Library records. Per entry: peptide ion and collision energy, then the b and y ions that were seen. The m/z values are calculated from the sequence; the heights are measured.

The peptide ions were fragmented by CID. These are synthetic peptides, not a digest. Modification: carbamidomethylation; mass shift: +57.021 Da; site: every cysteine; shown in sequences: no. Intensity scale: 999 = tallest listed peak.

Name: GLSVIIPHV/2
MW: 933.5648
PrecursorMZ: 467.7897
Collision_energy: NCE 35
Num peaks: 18
171.113 105 b2
233.145 2 y4++
255.145 550 y2
258.145 96 b3
289.687 3 y5++
339.221 695 y6++
352.198 371 y3
357.213 307 b4
382.737 388 y7++
409.250 36 b8++
439.279 31 y8++
465.282 1 y4
578.366 999 y5
583.381 265 b6
677.434 163 y6
680.434 4 b7
764.466 357 y7
817.493 13 b8

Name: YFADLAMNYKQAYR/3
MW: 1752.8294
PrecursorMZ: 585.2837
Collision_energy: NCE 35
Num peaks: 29
175.119 1 y1
269.143 1 y4++
311.139 112 b2
333.190 1 y5++
338.182 2 y2
382.176 19 b3
409.219 3 y3
414.722 4 y6++
471.743 12 y7++
497.203 13 b4
537.263 35 y8++
537.278 35 y4
572.782 83 y9++
609.287 2 b10++
610.287 13 b5
629.324 68 y10++
665.373 2 y5
673.316 1 b11++
681.324 7 b6
686.838 83 y11++
722.356 999 y12++
795.890 95 y13++
812.365 3 b7
828.436 1 y6
926.408 1 b8
942.479 1 y7
1073.520 1 y8
1089.471 1 b9
1144.557 1 y9

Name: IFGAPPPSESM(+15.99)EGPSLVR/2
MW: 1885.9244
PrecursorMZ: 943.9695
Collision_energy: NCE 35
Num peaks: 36
274.187 1 y2
318.181 8 b3
387.271 2 y3
389.218 12 b4
474.303 1 y4
486.271 8 b5
496.247 1 y9++
571.356 5 y5
583.324 5 b6
604.285 1 y11++
628.378 17 y6
652.811 16 y12++
680.377 1 b7
701.338 20 y13++
749.864 999 y14++
757.420 5 y7
767.409 2 b8
785.383 19 y15++
813.893 42 y16++
887.427 12 y17++
896.451 13 b9
904.456 6 y8
983.483 2 b10
991.488 20 y9
1120.530 6 y10
1130.519 4 b11
1207.562 4 y11
1259.561 10 b12
1304.615 20 y12
1316.583 5 b13
1401.668 53 y13
1413.635 1 b14
1498.721 137 y14
1613.752 4 b16
1626.779 3 y16
1712.820 1 b17

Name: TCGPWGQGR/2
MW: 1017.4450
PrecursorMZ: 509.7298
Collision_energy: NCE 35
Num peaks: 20
175.119 10 y1
209.114 2 y4++
232.140 64 y2
262.086 309 b2
302.154 5 y5++
319.107 72 b3
350.680 30 y6++
360.199 36 y3
379.191 102 y7++
416.160 10 b4
417.220 175 y4
459.206 98 y8++
602.239 49 b5
603.300 42 y5
659.261 21 b6
700.353 184 y6
757.374 999 y7
787.319 32 b7
844.341 13 b8
917.405 4 y8

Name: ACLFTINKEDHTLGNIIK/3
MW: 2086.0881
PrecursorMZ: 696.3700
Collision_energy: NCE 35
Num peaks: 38
232.075 555 b2
244.166 168 y4++
260.197 84 y2
329.218 52 y6++
345.159 413 b3
373.281 85 y3
448.272 308 y8++
487.324 434 y4
492.228 145 b4
505.785 583 y9++
539.273 172 b9++
544.345 438 y5
570.306 97 y10++
593.275 228 b5
596.787 204 b10++
634.354 325 y11++
657.429 624 y6
665.316 760 b11++
706.359 112 b6
715.840 223 b12++
747.917 811 y13++
758.477 900 y7
772.382 277 b13++
820.402 94 b7
857.914 179 b15++
895.536 344 y8
914.457 999 b16++
948.497 194 b8
1008.533 25 y17++
1010.563 151 y9
1077.540 310 b9
1139.605 128 y10
1192.567 208 b10
1267.700 45 y11
1329.626 24 b11
1430.673 19 b12
1600.779 3 b14
1742.944 3 y15

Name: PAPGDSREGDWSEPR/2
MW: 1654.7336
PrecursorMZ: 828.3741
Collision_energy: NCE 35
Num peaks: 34
266.150 5 b3
272.172 249 y2
323.171 5 b4
341.169 6 b7++
401.214 31 y3
405.691 2 b8++
434.201 8 b9++
438.198 43 b5
488.212 28 y8++
488.246 28 y4
525.230 4 b6
566.263 16 y9++
609.779 795 y10++
628.271 23 b12++
667.292 34 y11++
674.326 999 y5
681.331 34 b7
692.792 14 b13++
741.318 10 b14++
744.329 238 y13++
779.848 54 y14++
789.353 75 y6
810.374 417 b8
846.374 61 y7
867.396 15 b9
975.417 59 y8
982.422 931 b10
1131.518 5 y9
1168.502 11 b11
1218.550 92 y10
1255.534 20 b12
1333.577 5 y11
1384.576 414 b13
1481.629 17 b14

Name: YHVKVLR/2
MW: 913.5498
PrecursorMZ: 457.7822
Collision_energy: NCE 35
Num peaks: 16
175.119 35 y1
258.187 3 y4++
264.650 1 b4++
288.203 44 y2
301.130 739 b2
307.721 4 y5++
314.184 1 b5++
376.250 450 y6++
387.271 101 y3
400.198 321 b3
515.366 462 y4
528.293 14 b4
614.435 999 y5
627.361 21 b5
740.445 36 b6
751.494 12 y6

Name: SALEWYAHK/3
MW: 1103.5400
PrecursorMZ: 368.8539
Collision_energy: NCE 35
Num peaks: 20
142.589 1 y2++
147.113 4 y1
159.076 87 b2
178.108 1 y3++
259.640 5 y4++
272.160 6 b3
284.172 3 y2
352.679 39 y5++
355.209 17 y3
401.203 8 b4
417.201 28 y6++
473.743 999 y7++
479.725 5 b8++
509.261 103 y8++
518.272 10 y4
587.282 2 b5
704.352 26 y5
750.346 1 b6
821.383 1 b7
833.394 3 y6

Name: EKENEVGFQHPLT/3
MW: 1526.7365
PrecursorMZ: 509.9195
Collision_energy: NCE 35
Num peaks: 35
194.097 1 b3++
233.150 4 y2
234.134 1 y4++
251.119 4 b4++
258.145 7 b2
298.164 28 y5++
315.640 39 b5++
330.202 50 y3
365.174 231 b6++
371.698 115 y6++
387.187 7 b3
393.685 44 b7++
400.208 463 y7++
449.743 147 y8++
467.219 220 b8++
467.261 220 y4
501.230 31 b4
514.264 2 y9++
531.249 40 b9++
571.285 7 y10++
595.320 308 y5
599.778 100 b10++
630.273 169 b5
635.807 14 y11++
648.304 9 b11++
699.854 11 y12++
704.846 380 b12++
729.341 131 b6
742.388 155 y6
786.363 36 b7
799.410 999 y7
898.478 19 y8
933.431 7 b8
1027.521 1 y9
1061.490 1 b9

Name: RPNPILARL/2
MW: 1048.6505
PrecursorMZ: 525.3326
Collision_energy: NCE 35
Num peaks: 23
233.132 9 b4++
254.161 89 b2
288.203 46 y2
289.674 24 b5++
293.208 3 y5++
341.734 19 y6++
346.216 54 b6++
359.240 60 y3
368.204 94 b3
381.735 52 b7++
398.756 13 y7++
447.282 93 y8++
459.785 999 b8++
465.257 9 b4
472.324 48 y4
578.341 182 b5
585.408 12 y5
682.461 221 y6
691.425 331 b6
762.462 285 b7
796.504 80 y7
893.557 446 y8
918.563 19 b8

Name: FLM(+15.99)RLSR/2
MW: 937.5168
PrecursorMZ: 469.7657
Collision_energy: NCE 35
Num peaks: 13
175.119 999 y1
261.160 283 b2
262.151 201 y2
266.172 122 y4++
339.194 183 b5++
375.235 274 y3
396.231 646 y6++
531.336 100 y4
564.296 178 b4
677.380 378 b5
678.372 349 y5
764.412 970 b6
791.456 138 y6

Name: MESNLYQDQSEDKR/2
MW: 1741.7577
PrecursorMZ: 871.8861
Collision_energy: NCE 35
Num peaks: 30
261.090 26 b2
303.214 482 y2
348.122 38 b3
418.241 73 y3
439.204 5 y7++
462.165 64 b4
503.233 12 y8++
547.283 139 y4
575.249 187 b5
584.765 21 y9++
634.315 221 y5
641.307 62 y10++
698.329 174 y11++
738.313 104 b6
741.845 838 y12++
762.374 755 y6
806.366 98 y13++
877.401 111 y7
981.398 340 b8
1005.460 599 y8
1109.457 69 b9
1168.523 999 y9
1196.489 21 b10
1281.607 185 y10
1325.531 30 b11
1395.650 28 y11
1440.558 364 b12
1482.682 78 y12
1568.653 42 b13
1611.724 7 y13

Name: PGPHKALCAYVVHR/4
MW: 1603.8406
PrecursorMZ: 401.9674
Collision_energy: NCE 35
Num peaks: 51
137.754 4 y3+++
155.081 60 b2
156.593 74 y2++
173.101 28 b5+++
175.119 182 y1
195.100 13 b4++
206.127 104 y3++
225.131 10 y5+++
234.475 20 b7+++
248.810 33 y6+++
252.134 4 b3
255.661 75 y4++
259.148 86 b5++
294.666 85 b6++
302.153 71 y7+++
311.497 46 b9+++
312.178 484 y2
337.193 88 y5++
339.848 48 y8+++
351.208 113 b7++
363.527 211 y9+++
365.852 113 b10+++
372.711 70 y6++
389.193 224 b4
406.225 14 y10+++
411.246 640 y3
431.224 46 b8++
451.912 174 y11+++
452.727 204 y7++
466.742 405 b9++
477.584 67 b13+++
484.263 679 y12+++
503.270 432 y13+++
509.269 184 y8++
510.315 440 y4
517.288 114 b5
544.787 150 y9++
548.274 999 b10++
588.325 109 b6
597.808 735 b11++
608.835 40 y10++
647.342 109 b12++
673.378 68 y5
677.364 19 y11++
701.409 12 b7
744.415 25 y6
754.401 1 y13++
861.440 6 b8
904.446 7 y7
932.477 1 b9
1095.540 2 b10